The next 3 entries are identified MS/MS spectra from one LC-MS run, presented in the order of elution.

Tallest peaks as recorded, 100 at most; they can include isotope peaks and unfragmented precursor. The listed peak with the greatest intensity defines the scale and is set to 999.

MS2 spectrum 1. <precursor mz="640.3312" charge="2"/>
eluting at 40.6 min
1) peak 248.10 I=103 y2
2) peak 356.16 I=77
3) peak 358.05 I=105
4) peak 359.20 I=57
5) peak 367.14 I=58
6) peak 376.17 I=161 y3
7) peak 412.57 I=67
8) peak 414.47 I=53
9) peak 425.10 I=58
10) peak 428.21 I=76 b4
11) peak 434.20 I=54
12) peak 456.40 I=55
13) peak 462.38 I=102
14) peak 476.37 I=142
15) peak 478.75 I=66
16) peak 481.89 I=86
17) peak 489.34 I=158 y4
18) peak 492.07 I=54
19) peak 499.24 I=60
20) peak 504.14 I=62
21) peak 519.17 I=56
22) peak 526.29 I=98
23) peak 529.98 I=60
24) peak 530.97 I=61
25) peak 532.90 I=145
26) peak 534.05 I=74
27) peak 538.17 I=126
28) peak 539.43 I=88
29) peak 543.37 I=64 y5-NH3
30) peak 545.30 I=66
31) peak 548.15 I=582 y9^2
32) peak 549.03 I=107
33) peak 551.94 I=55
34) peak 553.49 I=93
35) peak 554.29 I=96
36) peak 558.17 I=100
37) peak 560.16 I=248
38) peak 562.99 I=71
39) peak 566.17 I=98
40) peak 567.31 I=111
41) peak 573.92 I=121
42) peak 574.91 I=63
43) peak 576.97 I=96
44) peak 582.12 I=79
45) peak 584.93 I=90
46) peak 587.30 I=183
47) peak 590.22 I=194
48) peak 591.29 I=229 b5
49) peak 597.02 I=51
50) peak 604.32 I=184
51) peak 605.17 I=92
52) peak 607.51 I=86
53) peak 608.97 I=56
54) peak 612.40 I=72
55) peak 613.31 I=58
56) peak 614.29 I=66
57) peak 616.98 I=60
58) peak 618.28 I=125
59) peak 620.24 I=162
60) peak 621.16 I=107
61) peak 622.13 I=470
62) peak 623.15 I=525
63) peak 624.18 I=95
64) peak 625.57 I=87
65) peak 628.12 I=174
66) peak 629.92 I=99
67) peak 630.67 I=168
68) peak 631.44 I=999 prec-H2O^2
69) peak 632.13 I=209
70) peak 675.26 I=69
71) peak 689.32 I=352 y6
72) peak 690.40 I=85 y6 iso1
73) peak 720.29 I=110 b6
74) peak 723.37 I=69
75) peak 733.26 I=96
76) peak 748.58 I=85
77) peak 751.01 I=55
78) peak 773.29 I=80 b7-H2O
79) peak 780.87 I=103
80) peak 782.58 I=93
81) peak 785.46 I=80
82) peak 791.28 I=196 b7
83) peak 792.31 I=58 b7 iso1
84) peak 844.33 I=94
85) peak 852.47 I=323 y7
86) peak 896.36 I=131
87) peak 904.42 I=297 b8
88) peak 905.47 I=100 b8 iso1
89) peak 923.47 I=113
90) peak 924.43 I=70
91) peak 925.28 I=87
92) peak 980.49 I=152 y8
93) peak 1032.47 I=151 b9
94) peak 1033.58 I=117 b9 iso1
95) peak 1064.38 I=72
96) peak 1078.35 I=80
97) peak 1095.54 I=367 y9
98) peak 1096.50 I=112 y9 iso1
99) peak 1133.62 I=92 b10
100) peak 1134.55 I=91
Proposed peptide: ALDQYEALQTK - near certain
Mods: none
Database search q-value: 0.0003

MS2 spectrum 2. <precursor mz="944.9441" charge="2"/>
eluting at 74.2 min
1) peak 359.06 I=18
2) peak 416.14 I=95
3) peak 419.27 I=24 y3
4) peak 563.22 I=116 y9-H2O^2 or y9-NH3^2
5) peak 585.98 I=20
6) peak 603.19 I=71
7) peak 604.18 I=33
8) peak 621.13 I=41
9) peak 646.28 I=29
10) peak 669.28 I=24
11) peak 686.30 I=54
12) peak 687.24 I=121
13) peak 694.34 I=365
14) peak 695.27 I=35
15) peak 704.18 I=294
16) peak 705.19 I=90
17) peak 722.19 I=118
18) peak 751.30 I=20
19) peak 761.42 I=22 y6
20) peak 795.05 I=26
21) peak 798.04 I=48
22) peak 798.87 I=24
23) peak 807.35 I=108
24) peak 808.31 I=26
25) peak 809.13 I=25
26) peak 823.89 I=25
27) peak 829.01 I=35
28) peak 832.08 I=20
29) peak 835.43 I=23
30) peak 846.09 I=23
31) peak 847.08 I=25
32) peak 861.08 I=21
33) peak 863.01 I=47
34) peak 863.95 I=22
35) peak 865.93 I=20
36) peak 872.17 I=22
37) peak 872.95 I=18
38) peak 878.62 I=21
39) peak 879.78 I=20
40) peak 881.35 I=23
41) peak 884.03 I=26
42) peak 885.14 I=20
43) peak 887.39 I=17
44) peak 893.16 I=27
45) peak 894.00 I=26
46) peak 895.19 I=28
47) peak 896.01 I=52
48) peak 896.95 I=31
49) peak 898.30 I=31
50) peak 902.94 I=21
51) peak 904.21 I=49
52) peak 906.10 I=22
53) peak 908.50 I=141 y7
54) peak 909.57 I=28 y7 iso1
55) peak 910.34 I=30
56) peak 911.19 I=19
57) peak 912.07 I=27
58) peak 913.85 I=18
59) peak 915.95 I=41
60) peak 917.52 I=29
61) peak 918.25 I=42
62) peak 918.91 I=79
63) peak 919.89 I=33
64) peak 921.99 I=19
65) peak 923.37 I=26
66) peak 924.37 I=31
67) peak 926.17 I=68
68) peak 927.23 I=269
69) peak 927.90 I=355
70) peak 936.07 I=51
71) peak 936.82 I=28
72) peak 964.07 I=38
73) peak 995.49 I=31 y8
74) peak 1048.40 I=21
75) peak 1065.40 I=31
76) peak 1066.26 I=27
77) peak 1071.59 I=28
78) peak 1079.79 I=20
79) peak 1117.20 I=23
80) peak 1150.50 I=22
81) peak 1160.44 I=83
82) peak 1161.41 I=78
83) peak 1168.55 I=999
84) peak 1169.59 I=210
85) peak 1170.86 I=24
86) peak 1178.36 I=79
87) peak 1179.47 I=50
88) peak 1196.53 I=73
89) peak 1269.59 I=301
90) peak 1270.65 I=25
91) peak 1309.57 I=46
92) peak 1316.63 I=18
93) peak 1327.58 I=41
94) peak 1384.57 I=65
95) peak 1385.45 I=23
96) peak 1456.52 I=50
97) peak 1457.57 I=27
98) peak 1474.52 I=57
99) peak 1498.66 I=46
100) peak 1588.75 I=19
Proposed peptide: NSVSGSGGTFSFDNLFPR - very likely
Mods: none
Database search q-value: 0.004

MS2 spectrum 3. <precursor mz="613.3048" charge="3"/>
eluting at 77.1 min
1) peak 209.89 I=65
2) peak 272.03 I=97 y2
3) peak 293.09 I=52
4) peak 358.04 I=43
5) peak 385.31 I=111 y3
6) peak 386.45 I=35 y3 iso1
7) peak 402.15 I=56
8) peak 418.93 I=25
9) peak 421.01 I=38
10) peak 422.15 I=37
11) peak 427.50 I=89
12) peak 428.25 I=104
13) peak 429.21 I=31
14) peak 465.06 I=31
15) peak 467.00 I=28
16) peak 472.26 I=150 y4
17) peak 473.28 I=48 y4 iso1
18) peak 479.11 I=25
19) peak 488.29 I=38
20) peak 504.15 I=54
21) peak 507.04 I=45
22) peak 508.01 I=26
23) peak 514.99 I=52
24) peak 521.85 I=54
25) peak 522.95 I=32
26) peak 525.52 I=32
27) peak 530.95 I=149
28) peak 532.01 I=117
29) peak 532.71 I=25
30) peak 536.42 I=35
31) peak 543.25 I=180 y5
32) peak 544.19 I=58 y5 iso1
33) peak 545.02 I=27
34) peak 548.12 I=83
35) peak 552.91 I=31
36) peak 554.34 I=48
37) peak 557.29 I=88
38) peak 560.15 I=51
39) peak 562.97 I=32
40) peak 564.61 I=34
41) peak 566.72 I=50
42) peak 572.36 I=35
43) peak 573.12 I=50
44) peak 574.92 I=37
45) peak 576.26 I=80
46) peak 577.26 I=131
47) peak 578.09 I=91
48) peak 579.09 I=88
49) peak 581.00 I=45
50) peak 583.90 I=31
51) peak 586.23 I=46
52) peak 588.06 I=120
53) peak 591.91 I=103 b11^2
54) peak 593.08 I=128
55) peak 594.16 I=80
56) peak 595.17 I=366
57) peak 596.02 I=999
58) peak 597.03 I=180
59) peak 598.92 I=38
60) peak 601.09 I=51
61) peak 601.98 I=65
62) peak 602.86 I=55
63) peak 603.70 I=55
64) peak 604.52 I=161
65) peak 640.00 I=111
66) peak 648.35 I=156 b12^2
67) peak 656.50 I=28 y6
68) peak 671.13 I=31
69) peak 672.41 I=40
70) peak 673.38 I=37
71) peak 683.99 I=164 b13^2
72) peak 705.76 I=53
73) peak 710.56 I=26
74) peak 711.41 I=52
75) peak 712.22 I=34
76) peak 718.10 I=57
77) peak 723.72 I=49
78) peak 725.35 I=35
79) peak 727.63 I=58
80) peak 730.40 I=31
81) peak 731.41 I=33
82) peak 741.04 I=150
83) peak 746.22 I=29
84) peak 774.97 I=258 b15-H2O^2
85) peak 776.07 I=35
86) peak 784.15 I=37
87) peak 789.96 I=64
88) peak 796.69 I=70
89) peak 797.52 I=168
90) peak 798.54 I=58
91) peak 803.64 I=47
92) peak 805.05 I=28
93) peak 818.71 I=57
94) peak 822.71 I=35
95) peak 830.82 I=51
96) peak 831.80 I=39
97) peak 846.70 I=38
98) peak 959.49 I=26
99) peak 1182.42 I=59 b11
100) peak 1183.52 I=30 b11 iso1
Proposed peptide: LESVSEMGYDALASIPR - very likely
Mods: none
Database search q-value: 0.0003

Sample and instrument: The proteins were cleaved with trypsin. Fragmentation by CID. Expect fragment mass errors of up to 0.5 m/z.